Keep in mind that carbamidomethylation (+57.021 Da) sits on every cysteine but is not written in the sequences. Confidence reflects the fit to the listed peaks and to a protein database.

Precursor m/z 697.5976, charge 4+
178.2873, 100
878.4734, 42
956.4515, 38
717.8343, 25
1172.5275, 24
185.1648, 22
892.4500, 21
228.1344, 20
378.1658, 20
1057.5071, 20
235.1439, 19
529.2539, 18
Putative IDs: {"IVGIHTEGAYQAIYVDTPGLHM[Oxidation]EEK": "60%"}
Peak assignments:
- 185.1648: a2
- 378.1658: internal YVD
- 529.2539: y9++
- 717.8343: y12++
- 878.4734: b9
- 892.4500: y8-CH4SO
- 956.4515: y8
- 1057.5071: y9
- 1172.5275: y10

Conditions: The biological source of the sample is Escherichia coli. The study develops and validates false-discovery-rate estimation for protein-protein interactions identified by crosslinking mass spectrometry in E. coli. In this dataset, complexes affinity-purified from E. coli K12 strains with endogenously SPA-tagged RpoB, NusG or YacL were crosslinked with the photoactivatable crosslinker sulfo-SDA. Crosslinked peptides were separated by size exclusion and acquired per fraction in duplicate injections to map the binding site of YacL on RNA polymerase. Conditions of this sample: run type: fraction series; strain: K12; material: affinity pull-down eluate from cell lysate; genotype: SPA-tagged nusG; treatment: anti-FLAG pull-down, bait NusG; extract: sulfo-SDA crosslinked tryptic peptides, peptide size exclusion fraction; fraction: SEC fraction 06. Protease for the digest: trypsin. Acquisition instrument: Orbitrap Fusion Lumos.